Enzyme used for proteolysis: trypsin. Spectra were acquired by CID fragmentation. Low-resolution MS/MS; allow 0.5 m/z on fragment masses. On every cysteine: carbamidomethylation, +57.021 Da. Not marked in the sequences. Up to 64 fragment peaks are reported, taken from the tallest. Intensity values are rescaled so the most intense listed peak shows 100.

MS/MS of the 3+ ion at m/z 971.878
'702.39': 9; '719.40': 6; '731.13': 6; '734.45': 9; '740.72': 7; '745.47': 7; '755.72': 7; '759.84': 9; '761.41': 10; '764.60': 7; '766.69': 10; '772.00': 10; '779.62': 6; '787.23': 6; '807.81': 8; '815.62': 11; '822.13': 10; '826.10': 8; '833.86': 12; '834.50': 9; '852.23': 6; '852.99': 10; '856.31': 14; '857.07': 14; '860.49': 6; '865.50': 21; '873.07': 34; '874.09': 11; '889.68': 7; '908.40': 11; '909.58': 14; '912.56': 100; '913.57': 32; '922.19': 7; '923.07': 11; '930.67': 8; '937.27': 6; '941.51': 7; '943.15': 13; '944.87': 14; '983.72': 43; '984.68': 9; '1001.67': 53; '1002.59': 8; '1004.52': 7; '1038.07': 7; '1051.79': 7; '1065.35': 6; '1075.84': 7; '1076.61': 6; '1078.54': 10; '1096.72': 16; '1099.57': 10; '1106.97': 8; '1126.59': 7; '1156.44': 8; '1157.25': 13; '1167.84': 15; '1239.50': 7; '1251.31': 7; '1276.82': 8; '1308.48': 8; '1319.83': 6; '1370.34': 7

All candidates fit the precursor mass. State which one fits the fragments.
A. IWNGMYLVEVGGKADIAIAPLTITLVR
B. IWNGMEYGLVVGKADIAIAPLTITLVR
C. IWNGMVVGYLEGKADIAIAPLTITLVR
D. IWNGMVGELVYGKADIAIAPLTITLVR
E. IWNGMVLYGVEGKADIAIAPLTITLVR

Which one? D, IWNGMVGELVYGKADIAIAPLTITLVR. Count the b and y ions that match: 16 for A, 17 for B, 17 for C, 19 for D and 16 for E.

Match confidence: 0.99
Ions assigned: 912.56 y8 | 1001.67 b19++ | 983.72 y9 | 913.57 y8 iso1 | 1096.72 y10 | 1167.84 y11 | 909.58 b17++ | 908.40 y17++ | 815.62 y7 | 1099.57 b10 | 834.50 y24+++ | 984.68 y9 iso1 | 759.84 b14++ | 702.39 y6 | 1106.97 b21++ or y21++ | 1370.34 b26++ | 1319.83 b12